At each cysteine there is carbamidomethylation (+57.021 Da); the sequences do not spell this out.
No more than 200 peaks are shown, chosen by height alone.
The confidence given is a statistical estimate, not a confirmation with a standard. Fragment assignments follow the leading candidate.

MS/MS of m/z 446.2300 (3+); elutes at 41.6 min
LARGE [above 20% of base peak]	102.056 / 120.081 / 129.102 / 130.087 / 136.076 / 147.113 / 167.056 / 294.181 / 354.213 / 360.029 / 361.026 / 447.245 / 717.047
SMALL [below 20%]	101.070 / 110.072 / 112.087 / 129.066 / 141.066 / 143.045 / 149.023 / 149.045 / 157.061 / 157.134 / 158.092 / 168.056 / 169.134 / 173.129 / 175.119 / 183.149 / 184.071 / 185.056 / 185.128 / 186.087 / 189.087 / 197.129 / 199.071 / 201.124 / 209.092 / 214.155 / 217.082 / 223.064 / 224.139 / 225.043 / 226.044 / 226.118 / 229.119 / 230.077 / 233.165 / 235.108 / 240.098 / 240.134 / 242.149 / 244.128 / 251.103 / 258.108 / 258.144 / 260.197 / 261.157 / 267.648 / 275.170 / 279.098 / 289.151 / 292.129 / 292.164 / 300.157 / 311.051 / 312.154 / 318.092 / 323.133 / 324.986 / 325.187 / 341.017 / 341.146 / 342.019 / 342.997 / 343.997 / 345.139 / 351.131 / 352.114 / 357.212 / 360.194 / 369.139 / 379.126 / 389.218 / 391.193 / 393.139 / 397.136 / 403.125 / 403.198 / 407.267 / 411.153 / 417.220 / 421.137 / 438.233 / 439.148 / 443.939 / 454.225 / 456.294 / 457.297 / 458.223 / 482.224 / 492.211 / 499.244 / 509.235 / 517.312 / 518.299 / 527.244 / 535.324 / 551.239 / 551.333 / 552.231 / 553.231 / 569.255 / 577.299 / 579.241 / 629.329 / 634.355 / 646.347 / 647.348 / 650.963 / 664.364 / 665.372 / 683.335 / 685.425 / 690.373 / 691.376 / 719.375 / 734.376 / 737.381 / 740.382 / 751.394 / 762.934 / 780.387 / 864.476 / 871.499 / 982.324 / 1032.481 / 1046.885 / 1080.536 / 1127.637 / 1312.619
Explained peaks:
- y1, 147.113
- y2, 294.181
- y3, 407.267
- y4, 535.324
- y5, 664.364
- y6, 751.394
- y7, 864.476
- b2, 230.077
- y1-H2O, 129.102
- y1-NH3, 130.087
- y4-H2O, 517.312
- y4-NH3, 518.299
- y5-H2O, 646.347
- y6-NH3, 734.376
- b5-NH3, 569.255
- internal-SEQ, 345.139
- internal-DKL, 357.212
- internal-QLF, 389.218
- internal-LSEQ, 458.223
- immonium Q, 101.070
- immonium E, 102.056
- immonium F, 120.081
- y5-H2O+i, 647.348
- y5+i, 665.372
Proposed sequence: NDDKLSEQLFK - near certain
Modified residues: none
Error: +0.8 ppm
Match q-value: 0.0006
Stretches of unproven order: N1-D2, D3-K4

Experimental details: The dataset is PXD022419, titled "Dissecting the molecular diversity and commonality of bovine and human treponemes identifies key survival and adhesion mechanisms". Conditions of this sample: material: cell pellet. Proteins were subjected to digestion with trypsin. The mass spectrometer used for acquisition was Q Exactive.